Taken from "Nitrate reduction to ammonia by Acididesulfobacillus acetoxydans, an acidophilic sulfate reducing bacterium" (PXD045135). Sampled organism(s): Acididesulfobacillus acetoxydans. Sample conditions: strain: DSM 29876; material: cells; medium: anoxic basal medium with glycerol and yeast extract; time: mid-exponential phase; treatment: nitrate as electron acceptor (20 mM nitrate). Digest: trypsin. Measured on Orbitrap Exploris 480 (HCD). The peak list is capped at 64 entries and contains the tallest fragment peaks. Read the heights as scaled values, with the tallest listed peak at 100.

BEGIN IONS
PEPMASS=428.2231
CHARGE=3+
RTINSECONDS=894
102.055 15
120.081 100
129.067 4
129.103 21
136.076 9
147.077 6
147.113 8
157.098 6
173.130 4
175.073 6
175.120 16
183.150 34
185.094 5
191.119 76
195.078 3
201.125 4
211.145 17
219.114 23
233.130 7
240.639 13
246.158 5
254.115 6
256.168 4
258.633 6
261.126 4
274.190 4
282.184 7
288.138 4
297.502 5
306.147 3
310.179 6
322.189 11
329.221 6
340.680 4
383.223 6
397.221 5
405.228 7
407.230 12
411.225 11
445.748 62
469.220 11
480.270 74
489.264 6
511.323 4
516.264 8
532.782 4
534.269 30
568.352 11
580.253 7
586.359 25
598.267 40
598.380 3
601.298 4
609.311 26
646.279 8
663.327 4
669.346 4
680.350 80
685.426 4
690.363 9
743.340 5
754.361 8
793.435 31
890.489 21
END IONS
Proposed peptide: AFSSPLAEPHAR (confident)
Theoretical neutral mass: 1281.6466 Da; Precursor error: +0.7 ppm; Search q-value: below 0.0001; From protein: Protein-glutamate methylesterase/protein-glutamine glutaminase (cheB, A0A8S0X171); Residues: 179-190; Residues whose order the peaks leave open: A1-F2, P9-H10
Assignments:
| m/z | ion |
|---|---|
| 175.120 | y1 |
| 246.158 | y2 |
| 480.270 | y4 |
| 240.639 | y4^2+ |
| 609.311 | y5 |
| 680.350 | y6 |
| 340.680 | y6^2+ |
| 793.435 | y7 |
| 397.221 | y7^2+ |
| 890.489 | y8 |
| 445.748 | y8^2+ |
| 489.264 | y9^2+ |
| 532.782 | y10^2+ |
| 219.114 | b2 |
| 306.147 | b3 |
| 663.327 | y6-17 |
| 288.138 | b3-18 |
| 191.119 | a2 |
| 147.077 | int(SS-28) |
| 157.098 | int(SP-28) |
| 175.073 | int(SS) |
| 183.150 | int(PL-28) |
| 185.094 | int(SP) |
| 211.145 | int(PL) |
| 282.184 | int(PLA) |
| 411.225 | int(PLAE) |
| 102.055 | imm(E) |
| 120.081 | imm(F) |
Another precursor seems to contribute: KTVVTGVEM[Oxidation]FR (3+, m/z 428.24): y2 322.189, b3 329.221, b6 586.359, y4 598.267, b7 685.426, y6 754.361